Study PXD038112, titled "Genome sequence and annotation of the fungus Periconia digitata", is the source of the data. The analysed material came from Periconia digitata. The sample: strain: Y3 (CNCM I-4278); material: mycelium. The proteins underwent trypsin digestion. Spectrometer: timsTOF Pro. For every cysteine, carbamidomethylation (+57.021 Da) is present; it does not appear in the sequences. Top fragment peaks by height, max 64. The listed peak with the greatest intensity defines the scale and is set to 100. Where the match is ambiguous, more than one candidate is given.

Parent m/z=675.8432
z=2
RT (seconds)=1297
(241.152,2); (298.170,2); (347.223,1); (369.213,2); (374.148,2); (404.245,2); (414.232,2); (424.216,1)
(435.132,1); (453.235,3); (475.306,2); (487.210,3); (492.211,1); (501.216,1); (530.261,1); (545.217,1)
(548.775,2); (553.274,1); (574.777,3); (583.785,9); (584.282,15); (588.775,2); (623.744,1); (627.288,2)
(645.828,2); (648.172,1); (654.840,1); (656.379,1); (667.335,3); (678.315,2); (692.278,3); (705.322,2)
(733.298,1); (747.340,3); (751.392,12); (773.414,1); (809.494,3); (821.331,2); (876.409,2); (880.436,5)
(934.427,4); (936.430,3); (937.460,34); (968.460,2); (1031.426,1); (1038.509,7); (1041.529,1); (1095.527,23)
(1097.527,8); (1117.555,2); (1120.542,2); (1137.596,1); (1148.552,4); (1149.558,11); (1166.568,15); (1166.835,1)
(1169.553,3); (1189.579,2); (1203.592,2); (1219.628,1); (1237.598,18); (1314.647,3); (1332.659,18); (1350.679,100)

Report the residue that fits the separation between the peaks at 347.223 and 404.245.
The two peaks differ by 57.022; this matches glycine (G), residue mass 57.021.

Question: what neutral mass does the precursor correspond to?
1349.672 Da = 2 × (m/z − 1.00728).

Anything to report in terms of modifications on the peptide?
Modifications to report: none.

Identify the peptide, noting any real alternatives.
IAAGTGEFEAGISK
Confidence: 99%

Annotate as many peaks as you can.
347.22 = y3; 404.25 = y4; 751.39 = y7; 880.44 = y8; 937.46 = y9; 1038.51 = y10; 1095.53 = y11; 1166.57 = y12; 583.79 = y12(2+); 1237.60 = y13; 414.23 = b5; 876.41 = b9; 1117.56 = b12; 1148.55 = y12-18; 1149.56 = y12-17; 574.78 = y12-18(2+); 453.24 = b6-18; 667.34 = parent-17(2+); 1350.68 = parent

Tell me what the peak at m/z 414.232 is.
That peak, m/z 414.232, is b5: the first 5 residues (IAAGT), charge 1+.

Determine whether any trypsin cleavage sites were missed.
There are none.

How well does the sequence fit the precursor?
The theoretical m/z is 675.8486, which gives an error of -8.0 ppm.

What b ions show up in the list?
b5, b9 and b12.